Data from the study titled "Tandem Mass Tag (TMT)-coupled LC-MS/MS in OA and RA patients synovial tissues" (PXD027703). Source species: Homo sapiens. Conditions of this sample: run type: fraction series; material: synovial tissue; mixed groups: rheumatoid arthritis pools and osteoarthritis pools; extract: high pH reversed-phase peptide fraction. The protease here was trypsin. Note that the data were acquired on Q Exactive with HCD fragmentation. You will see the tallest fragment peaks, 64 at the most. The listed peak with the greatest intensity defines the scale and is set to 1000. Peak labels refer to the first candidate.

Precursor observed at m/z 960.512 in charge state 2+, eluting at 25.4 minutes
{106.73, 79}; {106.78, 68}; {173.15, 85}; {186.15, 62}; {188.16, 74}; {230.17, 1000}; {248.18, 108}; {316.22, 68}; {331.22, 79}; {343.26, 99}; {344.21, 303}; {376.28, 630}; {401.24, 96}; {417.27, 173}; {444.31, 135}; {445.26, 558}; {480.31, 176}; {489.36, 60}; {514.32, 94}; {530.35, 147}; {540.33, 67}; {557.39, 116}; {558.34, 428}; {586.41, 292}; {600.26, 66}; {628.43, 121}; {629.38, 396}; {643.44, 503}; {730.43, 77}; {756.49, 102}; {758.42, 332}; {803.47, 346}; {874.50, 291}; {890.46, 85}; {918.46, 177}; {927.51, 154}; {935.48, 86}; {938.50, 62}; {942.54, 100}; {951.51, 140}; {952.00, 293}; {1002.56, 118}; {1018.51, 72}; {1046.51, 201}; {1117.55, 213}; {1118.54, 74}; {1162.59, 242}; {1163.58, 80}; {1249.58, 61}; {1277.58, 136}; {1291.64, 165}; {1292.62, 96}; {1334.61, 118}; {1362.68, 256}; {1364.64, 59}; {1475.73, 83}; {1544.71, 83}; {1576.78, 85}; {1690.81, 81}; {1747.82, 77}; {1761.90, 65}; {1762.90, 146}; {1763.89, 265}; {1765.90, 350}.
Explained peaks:
230.17 tag ion
376.28 y1+
445.26 b2+
643.44 y4+
558.34 b3+
629.38 b4+
803.47 y5+
758.42 b5+
344.21 b1+
952.00 precursor-NH3++
586.41 y3+
874.50 y6+
1362.68 y10+
1162.59 y8+
1117.55 b8+
1046.51 b7+
918.46 b6+
417.27 a2+
1291.64 y9+
530.35 a3+
951.51 precursor-H2O++
1277.58 b9+
1334.61 b10+
1002.56 y7+
890.46 a6+
730.43 a5+
316.22 a1+
540.33 b3-H2O+
489.36 y2+
Leading candidate: [TMT6plex]-NTIAEC[Carbamidomethyl]QAC[Carbamidomethyl]GPLK[TMT6plex]
Confidence: firm, 99%
Modifications: a TMT 6/10/11-plex tag on the N-terminus, carbamidomethylation on C6, carbamidomethylation on C9 and a TMT 6/10/11-plex tag on K13
Calculated mass: 1919.0010 Da
Explained intensity: 68%
Bond coverage: 12 of 12
Source protein: Thrombospondin-4 (THBS4, P35443)
Protein positions: 253-265